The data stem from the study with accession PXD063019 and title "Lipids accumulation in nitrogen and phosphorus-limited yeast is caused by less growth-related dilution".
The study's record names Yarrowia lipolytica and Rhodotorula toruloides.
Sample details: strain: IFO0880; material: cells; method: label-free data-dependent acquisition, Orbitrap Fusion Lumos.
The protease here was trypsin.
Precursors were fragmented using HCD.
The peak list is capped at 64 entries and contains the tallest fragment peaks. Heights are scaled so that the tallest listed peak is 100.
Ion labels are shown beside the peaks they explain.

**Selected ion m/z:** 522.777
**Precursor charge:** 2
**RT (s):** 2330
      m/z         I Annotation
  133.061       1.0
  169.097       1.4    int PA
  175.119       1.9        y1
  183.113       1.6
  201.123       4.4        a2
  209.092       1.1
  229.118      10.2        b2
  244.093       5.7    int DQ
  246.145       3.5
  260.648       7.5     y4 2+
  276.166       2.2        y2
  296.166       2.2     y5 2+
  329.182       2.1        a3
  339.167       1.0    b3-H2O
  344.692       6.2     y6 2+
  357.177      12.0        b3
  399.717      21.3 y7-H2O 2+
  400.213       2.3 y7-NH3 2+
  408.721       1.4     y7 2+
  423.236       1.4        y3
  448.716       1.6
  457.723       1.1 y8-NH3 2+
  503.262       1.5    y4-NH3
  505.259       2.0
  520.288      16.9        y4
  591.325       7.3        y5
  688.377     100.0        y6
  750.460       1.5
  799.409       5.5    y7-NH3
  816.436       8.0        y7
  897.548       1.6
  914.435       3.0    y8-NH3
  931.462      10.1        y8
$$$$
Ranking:
#1 IDQPAPFTR [confident]
Modified residues: none
Elemental formula: C47H73N13O14
Monoisotopic mass: 1043.5400 Da
Explained intensity: 94%
Bonds covered: 8 of 8
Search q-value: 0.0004
Precursor neutral mass: 1043.539 Da
Residues whose order the peaks leave open: none